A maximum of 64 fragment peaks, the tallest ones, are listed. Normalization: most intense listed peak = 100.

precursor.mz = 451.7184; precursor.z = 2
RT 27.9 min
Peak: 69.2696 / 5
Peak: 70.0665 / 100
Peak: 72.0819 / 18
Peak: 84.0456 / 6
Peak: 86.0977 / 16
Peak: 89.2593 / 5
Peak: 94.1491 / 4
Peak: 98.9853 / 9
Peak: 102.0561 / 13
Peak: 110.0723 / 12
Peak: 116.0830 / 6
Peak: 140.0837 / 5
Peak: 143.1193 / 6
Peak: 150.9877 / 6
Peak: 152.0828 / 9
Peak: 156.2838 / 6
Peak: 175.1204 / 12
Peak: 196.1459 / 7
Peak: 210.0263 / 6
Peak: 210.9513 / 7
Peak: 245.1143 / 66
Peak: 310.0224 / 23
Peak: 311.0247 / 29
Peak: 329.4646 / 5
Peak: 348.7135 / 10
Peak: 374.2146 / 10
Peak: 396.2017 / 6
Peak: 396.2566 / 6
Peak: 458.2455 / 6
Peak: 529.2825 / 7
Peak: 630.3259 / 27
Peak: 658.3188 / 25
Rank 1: none found
Precursor neutral mass: 901.422 Da

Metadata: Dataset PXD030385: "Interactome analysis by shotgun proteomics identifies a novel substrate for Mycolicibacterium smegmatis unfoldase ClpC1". The sample was sourced from Mycolicibacterium smegmatis MC2 155. Anti-FLAG co-IP, SDS-PAGE, in-gel DTT/iodoacetamide and trypsin digestion, C18 desalting; Ultimate 3000 nano-LC, 150-min gradient, Q Exactive Orbitrap, data-dependent top10 HCD. The sample: strain: MC2155; treatment: anti-FLAG co-immunoprecipitation. Peptides were produced with trypsin as the protease. The peptides were measured on Q Exactive.